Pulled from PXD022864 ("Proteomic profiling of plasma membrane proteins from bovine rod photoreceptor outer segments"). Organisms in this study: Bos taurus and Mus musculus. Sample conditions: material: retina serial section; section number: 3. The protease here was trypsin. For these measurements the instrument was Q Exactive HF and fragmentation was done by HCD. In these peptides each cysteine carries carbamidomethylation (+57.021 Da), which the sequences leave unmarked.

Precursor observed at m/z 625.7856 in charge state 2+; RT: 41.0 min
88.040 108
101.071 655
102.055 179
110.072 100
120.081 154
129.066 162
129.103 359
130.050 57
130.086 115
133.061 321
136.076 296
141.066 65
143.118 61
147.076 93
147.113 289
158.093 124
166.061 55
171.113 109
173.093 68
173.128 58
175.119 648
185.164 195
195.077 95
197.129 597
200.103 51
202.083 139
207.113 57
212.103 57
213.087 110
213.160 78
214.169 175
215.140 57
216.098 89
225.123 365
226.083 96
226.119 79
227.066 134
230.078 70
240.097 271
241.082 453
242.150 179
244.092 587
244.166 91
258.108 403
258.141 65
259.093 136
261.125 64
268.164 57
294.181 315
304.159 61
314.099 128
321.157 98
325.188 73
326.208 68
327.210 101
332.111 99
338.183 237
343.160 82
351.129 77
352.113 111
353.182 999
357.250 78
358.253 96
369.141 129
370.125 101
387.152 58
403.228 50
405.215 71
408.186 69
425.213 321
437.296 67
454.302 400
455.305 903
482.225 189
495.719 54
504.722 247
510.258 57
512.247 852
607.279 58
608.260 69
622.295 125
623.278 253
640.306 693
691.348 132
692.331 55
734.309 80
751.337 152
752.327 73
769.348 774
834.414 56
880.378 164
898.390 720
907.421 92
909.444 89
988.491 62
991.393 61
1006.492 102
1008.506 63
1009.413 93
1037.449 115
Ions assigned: 175.119 [y(1) +R] | 338.183 [y(2) +Y] | 425.213 [y(3) +S] | 512.247 [y(4) +S] | 640.306 [y(5) +Q] | 769.348 [y(6) +E] | 898.390 [y(7) +E] | 225.123 [b(2) +(pyro)-QL] | 353.182 [b(3) +Q] | 482.225 [b(4) +E] | 158.093 [y(1)-17] | 321.157 [y(2)-17] | 408.186 [y(3)-17] | 622.295 [y(5)-18] | 623.278 [y(5)-17] | 751.337 [y(6)-18] | 752.327 [y(6)-17] | 880.378 [y(7)-18] | 1009.413 [y(8)-17] | 504.722 [y(8)-18^2+] | 207.113 [b(2)-18] | 197.129 [a(2)] | 325.188 [a(3)] | 216.098 [QS internal] | 240.097 [QE-18 internal] | 241.082 [EE-18 internal] | 242.150 [LQ internal] | 258.108 [QE internal] | 259.093 [EE internal] | 369.141 [QEE-18 internal] | 387.152 [QEE internal] | 101.071 [immonium Q] | 102.055 [immonium E] | 136.076 [immonium Y]
Putative IDs:
- (pyro)-QLQEEQSSYR [very high]
Precursor mass error: -0.7 ppm; Backbone bonds with an ion: 8 of 9; Taxon: Mus musculus; Order not shown by the fragments: Q1-L2